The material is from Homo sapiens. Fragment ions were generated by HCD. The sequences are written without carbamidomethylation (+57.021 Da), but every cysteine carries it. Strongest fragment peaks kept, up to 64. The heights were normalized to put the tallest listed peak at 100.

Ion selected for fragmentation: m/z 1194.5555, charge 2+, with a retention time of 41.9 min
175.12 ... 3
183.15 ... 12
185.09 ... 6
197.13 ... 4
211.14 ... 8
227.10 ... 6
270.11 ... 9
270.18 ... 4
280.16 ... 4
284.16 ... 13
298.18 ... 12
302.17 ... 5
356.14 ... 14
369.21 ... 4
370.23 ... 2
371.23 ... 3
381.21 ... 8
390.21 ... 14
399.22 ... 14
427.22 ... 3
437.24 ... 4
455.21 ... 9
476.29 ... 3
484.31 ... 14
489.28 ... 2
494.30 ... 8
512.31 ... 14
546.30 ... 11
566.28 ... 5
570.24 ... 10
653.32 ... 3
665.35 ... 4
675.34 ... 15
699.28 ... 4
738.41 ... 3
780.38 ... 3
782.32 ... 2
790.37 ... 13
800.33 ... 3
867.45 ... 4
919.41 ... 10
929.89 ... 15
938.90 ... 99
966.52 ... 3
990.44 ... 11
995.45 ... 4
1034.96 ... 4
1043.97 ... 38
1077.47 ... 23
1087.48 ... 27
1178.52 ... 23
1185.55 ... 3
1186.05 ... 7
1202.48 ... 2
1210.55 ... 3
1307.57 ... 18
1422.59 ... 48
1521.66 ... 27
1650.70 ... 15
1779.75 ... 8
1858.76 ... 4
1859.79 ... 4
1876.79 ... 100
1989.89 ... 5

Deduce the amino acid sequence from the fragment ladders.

Charge 2+ and m/z 1194.5555 put the neutral mass of the precursor at 2387.096 Da.

Here is the y series, read from the C-terminus and starting from water plus a proton (19.018):
y1 175.12: +156.10 = R
y3 390.21: +215.09 = possibly N + T, or Q + S (order not shown)
y4 489.28: +99.07 = V
y5 546.30: +57.02 = G
y6 675.34: +129.04 = E
y7 790.37: +115.03 = D
y8 919.41: +129.04 = E
y9 990.44: +71.03 = A
y10 1077.47: +87.03 = S
y11 1178.52: +101.05 = T
y12 1307.57: +129.05 = E
y13 1422.59: +115.02 = D
y14 1521.66: +99.07 = V
y15 1650.70: +129.04 = E
y16 1779.75: +129.05 = E
y17 1876.79: +97.04 = P
y18 1989.89: +113.10 = L/I
Beyond the last y ion, up to the whole peptide (MH+): 398.21 = an unassigned stretch

Starting from a proton (1.007), the b series reads from the N-terminus:
b? 302.17: +301.16 = an unassigned stretch
b? 399.22: +97.05 = P
b? 512.31: +113.09 = L/I
b? 738.41: +226.10 = possibly E + P (order not shown)
b? 867.45: +129.04 = E

These singly charged ions give only part of the sequence: (301.16 Da)PLPEEVDETSAEDEGV(215.09 Da)R. I and L are not distinguished.

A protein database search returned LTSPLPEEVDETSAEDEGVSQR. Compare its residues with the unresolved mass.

301.16 = LTS (calculated 301.164)
215.09 = SQ (calculated 215.091)
Total: 2387.098 Da calculated, 2387.096 Da from the precursor.

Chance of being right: 99%
Fragment assignments: y17 (1876.79), y17++ (938.90), y13 (1422.59), y19++ (1043.97), y14 (1521.66), y20++ (1087.48), y10 (1077.47), y11 (1178.52), y12 (1307.57), y15 (1650.70), y6 (675.34), y17-H2O++ (929.89), y3 (390.21), a5 (484.31), b5 (512.31), b4 (399.22), internal PEE (356.14), b3-H2O (284.16), y7 (790.37), internal SPL (298.18), internal PL-CO (183.15), y5 (546.30), y9 (990.44), y8 (919.41), internal PEEVD (570.24), internal PEEV (455.21), b5-H2O (494.30), y16 (1779.75), internal PL (211.14), b4-H2O (381.21), prec-H2O++ isotope (1186.05), internal SP (185.09), internal PE (227.10), y18 (1989.89), internal PLPEE (566.28), b3 (302.17), internal PLPEEV (665.35), y18++ (995.45), internal PEEVDE (699.28), b2-H2O (197.13), internal SPL-H2O (280.16), internal PLPE (437.24), y19-H2O++ (1034.96), b8 (867.45), y1 (175.12), b7 (738.41), prec-H2O++ (1185.55), a4 (371.23), y4 (489.28)